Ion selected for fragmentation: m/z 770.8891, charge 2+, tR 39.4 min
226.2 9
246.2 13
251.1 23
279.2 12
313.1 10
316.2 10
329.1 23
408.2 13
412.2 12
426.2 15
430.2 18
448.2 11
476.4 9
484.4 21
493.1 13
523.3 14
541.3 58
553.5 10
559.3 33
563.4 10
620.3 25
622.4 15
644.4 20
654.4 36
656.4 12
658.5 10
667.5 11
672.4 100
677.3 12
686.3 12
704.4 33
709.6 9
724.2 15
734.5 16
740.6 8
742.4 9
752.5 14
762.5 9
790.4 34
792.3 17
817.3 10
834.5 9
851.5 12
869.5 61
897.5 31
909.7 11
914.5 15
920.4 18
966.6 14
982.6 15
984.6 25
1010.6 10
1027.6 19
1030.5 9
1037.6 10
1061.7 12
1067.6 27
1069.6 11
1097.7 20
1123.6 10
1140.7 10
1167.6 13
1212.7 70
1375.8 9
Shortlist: {"GMKLELPQSIDYF": "99%"}
PTMs: none
Error: -0.4 ppm
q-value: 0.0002
Observed mass: 1539.764 Da
Order not fixed by the main ion series: M2-L4, P7-Q8
Fragment ions: 329.1 = y_2, 412.2 = b_4-H2O, 426.2 = y_3-H2O, 430.2 = b_4, 541.3 = b_5-H2O, 559.3 = b_5, 644.4 = y_5, 654.4 = b_6-H2O, 672.4 = b_6, 742.4 = y_12++, 752.5 = b_7-NH3, 869.5 = y_7, 897.5 = b_8, 966.6 = b_9-H2O, 982.6 = y_8, 984.6 = b_9, 1069.6 = a_10, 1097.7 = b_10, 1212.7 = b_11, 1375.8 = b_12

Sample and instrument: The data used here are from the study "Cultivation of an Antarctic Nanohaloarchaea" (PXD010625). Conditions of this sample: run type: fraction series; organism: Candidatus Nanohaloarchaeum antarcticus with Halorubrum lacusprofundi (enrichment co-culture); material: cells (whole cell protein extract); extract: SDS-PAGE gel slice, in-gel trypsin digest; fraction: gel slice 95-175 kDa. Digest: trypsin. Acquisition was done on Orbitrap Fusion Lumos. Fragment masses are of low resolution, good to about 0.5 m/z.